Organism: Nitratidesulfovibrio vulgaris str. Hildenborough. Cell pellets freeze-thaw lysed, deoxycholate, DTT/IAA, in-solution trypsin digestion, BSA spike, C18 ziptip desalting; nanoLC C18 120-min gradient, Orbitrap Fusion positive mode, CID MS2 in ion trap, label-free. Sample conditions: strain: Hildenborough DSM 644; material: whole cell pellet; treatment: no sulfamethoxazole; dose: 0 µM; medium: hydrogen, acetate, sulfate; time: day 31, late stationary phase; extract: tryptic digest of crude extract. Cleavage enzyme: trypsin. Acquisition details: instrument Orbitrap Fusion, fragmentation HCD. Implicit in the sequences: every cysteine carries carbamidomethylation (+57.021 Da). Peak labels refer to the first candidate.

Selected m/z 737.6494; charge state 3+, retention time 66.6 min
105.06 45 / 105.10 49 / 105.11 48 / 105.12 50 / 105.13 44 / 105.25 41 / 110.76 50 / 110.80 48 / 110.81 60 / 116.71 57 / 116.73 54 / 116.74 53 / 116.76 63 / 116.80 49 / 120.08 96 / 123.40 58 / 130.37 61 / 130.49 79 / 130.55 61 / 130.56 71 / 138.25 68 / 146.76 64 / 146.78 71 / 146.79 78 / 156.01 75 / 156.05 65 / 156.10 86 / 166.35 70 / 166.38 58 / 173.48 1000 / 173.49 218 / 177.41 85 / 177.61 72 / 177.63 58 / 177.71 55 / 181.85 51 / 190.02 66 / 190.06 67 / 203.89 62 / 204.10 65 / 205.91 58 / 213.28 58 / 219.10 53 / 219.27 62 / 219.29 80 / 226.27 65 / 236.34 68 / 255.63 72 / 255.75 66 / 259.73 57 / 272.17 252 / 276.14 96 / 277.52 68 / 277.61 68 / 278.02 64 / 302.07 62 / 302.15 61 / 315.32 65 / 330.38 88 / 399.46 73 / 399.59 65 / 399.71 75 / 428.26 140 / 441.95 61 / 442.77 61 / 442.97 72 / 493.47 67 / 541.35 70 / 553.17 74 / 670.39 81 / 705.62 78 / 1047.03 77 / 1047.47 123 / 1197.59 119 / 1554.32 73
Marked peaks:
- 272.17: y2 +PR
- 428.26: y4 +GV
- 541.35: y5 +I
- 670.39: y6 +E
- 177.61: y3-NH3²⁺
- 120.08: imm F
Proposed peptide: IDDGSFGVCDECGEEIGVPR
How sure: tentative